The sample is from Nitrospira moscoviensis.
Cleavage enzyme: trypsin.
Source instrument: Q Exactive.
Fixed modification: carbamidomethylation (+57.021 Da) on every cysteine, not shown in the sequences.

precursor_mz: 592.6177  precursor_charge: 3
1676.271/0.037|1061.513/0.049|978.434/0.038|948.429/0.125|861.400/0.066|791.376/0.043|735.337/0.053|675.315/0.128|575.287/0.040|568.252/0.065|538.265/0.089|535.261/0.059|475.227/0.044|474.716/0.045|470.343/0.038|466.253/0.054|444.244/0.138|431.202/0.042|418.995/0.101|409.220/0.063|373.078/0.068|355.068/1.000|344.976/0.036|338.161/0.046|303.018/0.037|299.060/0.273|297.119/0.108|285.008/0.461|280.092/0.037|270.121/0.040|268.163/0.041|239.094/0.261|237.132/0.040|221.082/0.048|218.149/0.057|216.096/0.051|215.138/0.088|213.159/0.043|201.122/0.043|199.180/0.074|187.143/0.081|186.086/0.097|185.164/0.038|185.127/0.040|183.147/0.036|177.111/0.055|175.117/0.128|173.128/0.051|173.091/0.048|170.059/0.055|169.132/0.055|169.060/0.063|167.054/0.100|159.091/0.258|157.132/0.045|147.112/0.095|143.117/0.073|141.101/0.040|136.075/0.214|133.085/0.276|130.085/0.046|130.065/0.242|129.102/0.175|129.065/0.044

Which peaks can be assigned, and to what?
175.12 [y1] | 409.22 [y3] | 538.27 [y4] | 675.32 [y5] | 338.16 [y5^2+] | 861.40 [y6] | 431.20 [y6^2+] | 948.43 [y7] | 474.72 [y7^2+] | 1061.51 [y8] | 169.06 [b2-H2O] | 297.12 [b3-H2O] | 159.09 [imm. W]

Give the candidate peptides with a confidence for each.
EGQWTLLSWHESFR (99%)

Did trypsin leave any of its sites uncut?
The peptide contains none.

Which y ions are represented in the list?
y1, y3, y4, y5, y6, y7 and y8.